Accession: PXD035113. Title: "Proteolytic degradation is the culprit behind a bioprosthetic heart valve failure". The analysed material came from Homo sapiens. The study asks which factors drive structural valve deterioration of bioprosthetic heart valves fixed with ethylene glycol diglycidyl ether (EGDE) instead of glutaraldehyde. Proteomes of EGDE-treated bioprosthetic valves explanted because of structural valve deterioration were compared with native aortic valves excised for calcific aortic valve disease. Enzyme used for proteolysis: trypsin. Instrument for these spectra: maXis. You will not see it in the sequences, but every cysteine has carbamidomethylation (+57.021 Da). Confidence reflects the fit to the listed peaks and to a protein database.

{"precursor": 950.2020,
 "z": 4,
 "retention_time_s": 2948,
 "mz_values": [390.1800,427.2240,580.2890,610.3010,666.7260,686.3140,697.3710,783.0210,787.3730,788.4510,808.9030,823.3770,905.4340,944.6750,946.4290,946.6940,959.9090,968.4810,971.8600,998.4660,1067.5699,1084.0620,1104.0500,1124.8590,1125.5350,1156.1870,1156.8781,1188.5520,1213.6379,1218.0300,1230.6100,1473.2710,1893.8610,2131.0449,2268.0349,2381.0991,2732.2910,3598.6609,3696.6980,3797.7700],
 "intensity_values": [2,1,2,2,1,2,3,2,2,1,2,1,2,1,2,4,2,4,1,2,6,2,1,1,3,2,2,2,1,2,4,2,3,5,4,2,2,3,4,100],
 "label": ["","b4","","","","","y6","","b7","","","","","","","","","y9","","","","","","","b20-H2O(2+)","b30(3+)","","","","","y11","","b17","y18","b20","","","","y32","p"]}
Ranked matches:
1. TPEVTCVVVDVSHEDPEVQFNWYVDGVEVHNAK (prob. 65%)